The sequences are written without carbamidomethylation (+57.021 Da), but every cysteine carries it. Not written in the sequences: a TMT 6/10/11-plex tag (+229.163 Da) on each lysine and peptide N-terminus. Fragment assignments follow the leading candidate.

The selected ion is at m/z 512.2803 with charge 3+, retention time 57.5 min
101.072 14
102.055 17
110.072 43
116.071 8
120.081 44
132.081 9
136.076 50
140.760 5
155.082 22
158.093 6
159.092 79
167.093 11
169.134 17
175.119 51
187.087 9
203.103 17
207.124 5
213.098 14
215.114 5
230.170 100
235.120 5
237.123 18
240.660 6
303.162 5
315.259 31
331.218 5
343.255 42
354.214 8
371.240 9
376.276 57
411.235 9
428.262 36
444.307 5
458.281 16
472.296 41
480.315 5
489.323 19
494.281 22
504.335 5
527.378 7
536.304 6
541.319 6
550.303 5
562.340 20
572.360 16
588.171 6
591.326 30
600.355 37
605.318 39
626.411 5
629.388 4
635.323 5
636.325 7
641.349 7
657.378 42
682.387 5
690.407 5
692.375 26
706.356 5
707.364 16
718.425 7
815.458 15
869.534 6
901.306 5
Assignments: 175.119: y1 | 371.240: y3 | 428.262: y4 | 591.326: y5 | 692.375: y6 | 343.255: b1 | 472.296: b2 | 600.355: b3 | 657.378: b4 | 158.093: y1-17 | 354.214: y3-17 | 411.235: y4-17 | 315.259: a1 | 444.307: a2 | 572.360: a3 | 155.082: internal-GP | 101.072: Q immonium | 102.055: E immonium | 136.076: Y immonium | 159.092: W immonium | 230.170: cleaved tag
Best candidate: IEQGWTYGPVR
Conf.: almost certain, 99%
Calculated mass: 1533.8143 Da
Matched intensity: 56%
Cleavages seen: 9 of 10
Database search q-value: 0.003
From protein: Ryanodine receptor 1 (Ryr1, E9PZQ0)
Protein positions: 888-898
Organism: Mus musculus
Observed mass: 1533.819 Da
Order not shown by the fragments: P9-V10

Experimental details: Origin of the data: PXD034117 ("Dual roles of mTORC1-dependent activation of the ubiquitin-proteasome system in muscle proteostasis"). The sample was sourced from Mus musculus. Sample details: material: skeletal muscle. Protease used: trypsin. Spectrometer: Q Exactive HF.